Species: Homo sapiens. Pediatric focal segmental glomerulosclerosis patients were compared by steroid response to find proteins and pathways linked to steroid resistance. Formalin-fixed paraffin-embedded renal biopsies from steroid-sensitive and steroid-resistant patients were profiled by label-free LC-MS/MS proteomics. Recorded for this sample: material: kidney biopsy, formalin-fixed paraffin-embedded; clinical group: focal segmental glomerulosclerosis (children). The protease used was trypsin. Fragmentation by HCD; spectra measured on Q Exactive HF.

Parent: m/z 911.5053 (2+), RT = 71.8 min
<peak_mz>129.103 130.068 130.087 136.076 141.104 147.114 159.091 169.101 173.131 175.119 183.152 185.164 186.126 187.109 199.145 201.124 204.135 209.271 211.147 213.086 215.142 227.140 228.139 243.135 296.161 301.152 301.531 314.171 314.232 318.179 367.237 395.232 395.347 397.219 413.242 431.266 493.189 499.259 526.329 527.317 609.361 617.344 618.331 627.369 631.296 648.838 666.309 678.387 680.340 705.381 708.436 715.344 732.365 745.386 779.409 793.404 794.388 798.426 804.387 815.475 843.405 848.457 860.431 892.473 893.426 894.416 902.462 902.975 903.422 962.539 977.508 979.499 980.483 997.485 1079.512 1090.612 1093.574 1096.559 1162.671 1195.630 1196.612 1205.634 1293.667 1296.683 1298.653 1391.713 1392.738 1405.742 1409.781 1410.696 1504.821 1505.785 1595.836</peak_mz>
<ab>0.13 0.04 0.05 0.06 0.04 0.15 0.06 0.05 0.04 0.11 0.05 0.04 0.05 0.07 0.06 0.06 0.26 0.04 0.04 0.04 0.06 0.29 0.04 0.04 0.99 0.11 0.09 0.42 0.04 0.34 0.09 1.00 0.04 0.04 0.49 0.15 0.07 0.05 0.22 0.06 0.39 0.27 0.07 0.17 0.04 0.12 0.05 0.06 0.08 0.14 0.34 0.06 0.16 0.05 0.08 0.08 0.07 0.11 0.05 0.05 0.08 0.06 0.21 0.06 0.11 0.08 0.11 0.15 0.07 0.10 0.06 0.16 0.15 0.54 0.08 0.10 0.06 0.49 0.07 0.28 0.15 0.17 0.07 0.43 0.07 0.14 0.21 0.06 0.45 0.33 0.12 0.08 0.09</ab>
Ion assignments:
147.114	y1
204.135	y2
318.179	y3
431.266	y4
617.344	y5
732.365	y6
860.431	y7
997.485	y8
1096.559	y9
1195.630	y10
1296.683	y11
648.838	y11²⁺
1409.781	y12
705.381	y12²⁺
1595.836	y14
798.426	y14²⁺
227.140	b2
314.171	b3
413.242	b4
526.329	b5
627.369	b6
1090.612	b10
1205.634	b11
1391.713	b12
1504.821	b13
129.103	y1-H2O
130.087	y1-NH3
186.126	y2-H2O
187.109	y2-NH3
301.152	y3-NH3
715.344	y6-NH3
843.405	y7-NH3
1079.512	y9-NH3
1392.738	y12-NH3
296.161	b3-H2O
395.232	b4-H2O
609.361	b6-H2O
708.436	b7-H2O
199.145	a2
902.975	prec-NH3²⁺
173.131	internal-TV-CO
201.124	internal-TV
215.142	internal-LT
159.091	immonium W
Match: (fo)-VVSVLTVVHQDWLNGK (90%)
Chemical formula: C83H132N22O24 | Monoisotopic mass: 1820.9785 Da | Intensity explained: 74% | Bonds covered: 14 of 15 | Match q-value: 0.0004 | Protein: Immunoglobulin heavy constant gamma 2 (IGHG2, P01859) | Taxon: Homo sapiens